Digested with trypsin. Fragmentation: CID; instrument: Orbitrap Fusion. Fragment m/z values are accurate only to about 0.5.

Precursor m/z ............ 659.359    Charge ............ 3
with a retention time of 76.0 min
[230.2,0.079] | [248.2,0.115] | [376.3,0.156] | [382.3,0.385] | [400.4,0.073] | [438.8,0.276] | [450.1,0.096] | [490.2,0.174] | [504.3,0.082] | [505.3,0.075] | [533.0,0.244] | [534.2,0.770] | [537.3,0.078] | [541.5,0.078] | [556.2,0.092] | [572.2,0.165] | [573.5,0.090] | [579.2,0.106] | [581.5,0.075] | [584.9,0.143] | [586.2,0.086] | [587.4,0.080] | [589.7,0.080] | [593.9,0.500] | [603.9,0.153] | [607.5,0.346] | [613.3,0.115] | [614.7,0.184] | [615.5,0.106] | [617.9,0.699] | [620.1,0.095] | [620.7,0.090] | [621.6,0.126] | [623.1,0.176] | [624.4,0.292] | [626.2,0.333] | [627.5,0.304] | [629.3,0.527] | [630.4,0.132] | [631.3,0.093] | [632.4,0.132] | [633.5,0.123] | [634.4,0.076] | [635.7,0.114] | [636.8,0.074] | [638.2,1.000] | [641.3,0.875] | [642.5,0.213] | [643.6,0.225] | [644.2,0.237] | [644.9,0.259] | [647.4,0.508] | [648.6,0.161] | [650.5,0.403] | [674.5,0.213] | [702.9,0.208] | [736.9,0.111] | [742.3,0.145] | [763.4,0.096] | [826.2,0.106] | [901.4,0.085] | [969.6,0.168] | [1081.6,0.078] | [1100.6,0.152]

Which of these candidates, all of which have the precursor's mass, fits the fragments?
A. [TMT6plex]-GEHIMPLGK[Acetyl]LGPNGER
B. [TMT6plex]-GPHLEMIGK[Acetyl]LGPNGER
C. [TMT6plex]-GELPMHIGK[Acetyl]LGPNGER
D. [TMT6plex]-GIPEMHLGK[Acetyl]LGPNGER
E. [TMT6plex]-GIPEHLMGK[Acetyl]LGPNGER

Select E ([TMT6plex]-GIPEHLMGK[Acetyl]LGPNGER). Tally of matched b and y ions: 11 for A, 15 for B, 12 for C, 13 for D and 17 for E.

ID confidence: 0.99
Assigned peaks: 617.9: b9++; 629.3: y6+; 382.3: b5++ or b2-H2O+; 607.5: y11++; 626.2: b4+; 438.8: b6++; 533.0: b8++; 674.5: b10++; 702.9: b11++; 969.6: y9+; 572.2: y5+; 1100.6: y10+; 742.3: y7+; 630.4: y6+ 13C; 763.4: b5+; 450.1: b10+++; 901.4: b15++; 504.3: b7++; 400.4: b2+